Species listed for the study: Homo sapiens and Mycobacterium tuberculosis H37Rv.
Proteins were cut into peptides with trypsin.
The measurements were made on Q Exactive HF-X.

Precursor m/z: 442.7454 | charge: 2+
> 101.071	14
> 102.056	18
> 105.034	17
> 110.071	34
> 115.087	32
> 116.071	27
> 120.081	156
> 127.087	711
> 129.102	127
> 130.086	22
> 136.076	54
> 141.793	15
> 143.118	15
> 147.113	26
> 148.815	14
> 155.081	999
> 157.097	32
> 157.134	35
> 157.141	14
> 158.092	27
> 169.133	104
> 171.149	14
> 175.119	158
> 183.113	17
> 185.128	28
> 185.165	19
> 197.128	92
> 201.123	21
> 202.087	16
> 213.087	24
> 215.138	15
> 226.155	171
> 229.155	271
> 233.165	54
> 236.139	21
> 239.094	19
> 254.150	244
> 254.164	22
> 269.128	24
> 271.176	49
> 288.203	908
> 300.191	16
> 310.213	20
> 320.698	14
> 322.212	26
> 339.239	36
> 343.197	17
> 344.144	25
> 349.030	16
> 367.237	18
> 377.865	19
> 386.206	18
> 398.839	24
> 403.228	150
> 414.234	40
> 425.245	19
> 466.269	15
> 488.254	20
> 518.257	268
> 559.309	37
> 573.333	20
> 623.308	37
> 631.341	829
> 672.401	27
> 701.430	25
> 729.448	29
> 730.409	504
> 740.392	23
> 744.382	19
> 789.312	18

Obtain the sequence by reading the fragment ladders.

The neutral mass is 883.476 Da for the 2+ precursor at m/z 442.7454.

y series, read from the C-terminus, beginning at water plus a proton (19.018):
y1 175.119: +156.101 = R
y2 288.203: +113.084 = L/I
y3 403.228: +115.025 = D
y4 518.257: +115.029 = D
y5 631.341: +113.084 = L/I
y6 730.409: +99.068 = V
End of the y ladder to MH+: 154.07 = a gap that could be G + P

b-ion series, N-terminus onward, starting at 1.007 (a proton):
b2 155.081: +154.074 = a gap that could be G + P
b3 254.150: +99.069 = V
b4 367.237: +113.087 = L/I

The steps fix (154.074 Da)VLDDLR, where a mass stands for residues that they leave open. L = Leu or Ile.

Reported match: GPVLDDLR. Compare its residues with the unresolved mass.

154.074 Da is GP, whose residues add up to 154.074.
Its calculated mass is 883.476 Da, and the precursor gives 883.476.

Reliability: 0.99
Fragment assignments: y1 175.119, y2 288.203, y3 403.228, y4 518.257, y5 631.341, y6 730.409, y7²⁺ 414.234, b2 155.081, b3 254.150, b4 367.237, y1-NH3 158.092, y2-NH3 271.176, y3-NH3 386.206, b3-H2O 236.139, a2 127.087, a3 226.155, a4 339.239, internal PV-CO 169.133, internal PV 197.128, internal PVL 310.213, internal LDD 344.144